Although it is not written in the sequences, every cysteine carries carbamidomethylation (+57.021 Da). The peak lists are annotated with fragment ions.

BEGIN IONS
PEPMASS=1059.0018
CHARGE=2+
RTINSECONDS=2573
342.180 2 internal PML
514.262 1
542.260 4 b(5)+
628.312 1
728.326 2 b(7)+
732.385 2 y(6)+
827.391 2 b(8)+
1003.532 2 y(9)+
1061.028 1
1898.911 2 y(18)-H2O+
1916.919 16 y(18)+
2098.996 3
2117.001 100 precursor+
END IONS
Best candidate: AEPMLGEVGDDATVINDDKK (high)
Mass error: -4.9 ppm
Matched intensity: 95%
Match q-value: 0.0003

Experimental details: The digest was prepared with trypsin.